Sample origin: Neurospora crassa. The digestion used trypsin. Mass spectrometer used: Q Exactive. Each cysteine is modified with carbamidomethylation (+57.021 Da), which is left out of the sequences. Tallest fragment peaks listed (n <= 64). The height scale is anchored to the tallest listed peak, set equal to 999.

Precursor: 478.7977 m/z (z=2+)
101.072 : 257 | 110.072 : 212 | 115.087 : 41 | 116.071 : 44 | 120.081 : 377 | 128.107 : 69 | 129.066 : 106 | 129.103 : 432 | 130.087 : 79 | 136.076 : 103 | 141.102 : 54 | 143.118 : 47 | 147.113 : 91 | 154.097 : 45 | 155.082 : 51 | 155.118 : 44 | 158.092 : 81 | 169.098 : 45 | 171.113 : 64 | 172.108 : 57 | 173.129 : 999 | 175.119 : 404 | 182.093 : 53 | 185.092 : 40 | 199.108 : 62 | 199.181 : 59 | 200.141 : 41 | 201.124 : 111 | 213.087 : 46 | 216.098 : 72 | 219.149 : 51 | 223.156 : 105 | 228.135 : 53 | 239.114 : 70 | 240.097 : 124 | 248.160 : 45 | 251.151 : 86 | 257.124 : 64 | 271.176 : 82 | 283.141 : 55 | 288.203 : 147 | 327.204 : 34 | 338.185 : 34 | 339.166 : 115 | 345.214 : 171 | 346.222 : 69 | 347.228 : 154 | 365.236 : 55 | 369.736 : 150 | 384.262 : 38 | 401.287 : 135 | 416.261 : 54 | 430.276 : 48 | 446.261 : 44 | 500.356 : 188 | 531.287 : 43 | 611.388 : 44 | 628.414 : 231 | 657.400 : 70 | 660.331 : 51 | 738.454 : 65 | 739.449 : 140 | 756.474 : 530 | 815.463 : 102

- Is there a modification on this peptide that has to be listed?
  No, none.

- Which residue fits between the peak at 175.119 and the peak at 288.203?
  It works out to 113.084, which fits leucine or isoleucine (L/I) (residue mass 113.084).

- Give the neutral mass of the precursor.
  By the relation M = (m/z − 1.00728) × 2, M is 955.581 Da.

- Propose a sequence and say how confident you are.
  TVQQVLLR
Match probability: 99%
Other contenders: none in contention

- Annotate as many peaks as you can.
  173.129 (a2), 756.474 (y6), 175.119 (y1), 101.072 (immonium Q), 628.414 (y5), 500.356 (y4), 288.203 (y2), 739.449 (y6-NH3), 401.287 (y3), 201.124 (b2), 271.176 (y2-NH3), 158.092 (y1-NH3), 257.124 (internal-QQ), 228.135 (internal-VQ), 611.388 (y5-NH3), 200.141 (internal-VQ-CO), 384.262 (y3-NH3)

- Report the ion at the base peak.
  Ion: a2. m/z: 173.129. Corresponds to the first 2 residues (TV), charge 1+, minus CO.